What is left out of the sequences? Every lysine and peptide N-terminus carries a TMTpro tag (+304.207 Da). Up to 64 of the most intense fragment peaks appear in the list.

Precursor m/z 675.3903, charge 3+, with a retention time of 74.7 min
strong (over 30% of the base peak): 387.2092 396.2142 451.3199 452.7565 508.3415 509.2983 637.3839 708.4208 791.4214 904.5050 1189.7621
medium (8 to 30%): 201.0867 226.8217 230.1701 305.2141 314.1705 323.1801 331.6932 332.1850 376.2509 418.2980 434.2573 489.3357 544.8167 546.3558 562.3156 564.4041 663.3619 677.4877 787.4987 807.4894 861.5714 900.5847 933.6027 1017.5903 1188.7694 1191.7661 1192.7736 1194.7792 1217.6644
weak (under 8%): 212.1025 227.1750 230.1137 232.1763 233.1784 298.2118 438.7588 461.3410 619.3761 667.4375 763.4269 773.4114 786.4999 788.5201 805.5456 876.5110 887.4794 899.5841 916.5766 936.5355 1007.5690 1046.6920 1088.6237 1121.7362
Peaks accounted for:
| m/z | ion |
|---|---|
| 201.0867 | AE internal |
| 212.1025 | QT-H2O internal |
| 227.1750 | IL internal |
| 230.1137 | QT internal |
| 298.2118 | ILA internal |
| 305.2141 | tag ion |
| 314.1705 | LAE internal |
| 434.2573 | b1+ |
| 451.3199 | y1+ |
| 508.3415 | y2+ |
| 562.3156 | b2+ |
| 619.3761 | y3-H2O+ |
| 637.3839 | y3+ |
| 663.3619 | b3+ |
| 708.4208 | y4+ |
| 763.4269 | a4+ |
| 773.4114 | b4-H2O+ |
| 791.4214 | b4+ |
| 807.4894 | y5+ |
| 876.5110 | a5+ |
| 887.4794 | b5-NH3+ |
| 904.5050 | b5+ |
| 936.5355 | y6+ |
| 1007.5690 | y7+ |
| 1017.5903 | b6+ |
| 1088.6237 | b7+ |
| 1217.6644 | b8+ |
Shortlist: {"EQTQILAEVAEGK": "very high"}
Chemical formula: C76[13C]14H152N18[15N]4O29
Theoretical neutral mass: 2023.1447 Da
Precursor neutral mass: 2023.149 Da
Order not shown by the fragments: none

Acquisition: Proteins were subjected to digestion with trypsin. Mass spectrometer used: Orbitrap Fusion Lumos.